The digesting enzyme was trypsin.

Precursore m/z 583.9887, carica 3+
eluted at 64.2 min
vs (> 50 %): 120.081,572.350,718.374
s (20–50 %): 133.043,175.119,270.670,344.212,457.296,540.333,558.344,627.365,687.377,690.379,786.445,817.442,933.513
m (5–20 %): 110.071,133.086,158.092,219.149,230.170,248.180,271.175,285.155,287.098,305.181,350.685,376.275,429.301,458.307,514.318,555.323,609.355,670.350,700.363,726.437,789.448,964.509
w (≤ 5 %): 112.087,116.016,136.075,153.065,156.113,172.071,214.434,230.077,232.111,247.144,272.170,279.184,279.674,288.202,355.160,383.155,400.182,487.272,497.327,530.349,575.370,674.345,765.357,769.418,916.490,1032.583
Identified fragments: y1 (175.119), y2 (288.202), y4 (458.307), y5 (572.350), y6 (687.377), y7 (786.445), y8 (933.513), y9 (1032.583), b1 (344.212), b2 (457.296), b3 (558.344), b4 (718.374), b5 (817.442), b6 (964.509), y1-NH3 (158.092), y2-NH3 (271.175), y5-NH3 (555.323), y6-NH3 (670.350), y7-NH3 (769.418), y8-NH3 (916.490), b3-H2O (540.333), b4-H2O (700.363), a2 (429.301), a3 (530.349), a4 (690.379), a5 (789.448), int NG (172.071), int VF-CO (219.149), int DN (230.077), int VF (247.144), int NGL (285.155), int DNG (287.098), int DNGL (400.182), immonium R-NH3 (112.087), immonium F (120.081), immonium C(cam) (133.043), whole tag (230.170)
First choice: (tmt)-NLTC(cam)VFVDNGLLR
How sure: 99%
Elemental formula: C74[13C]4H129N20[15N]O22S
Matched intensity: 78%
Bond coverage: 11 of 12
Measured neutral mass: 1748.944 Da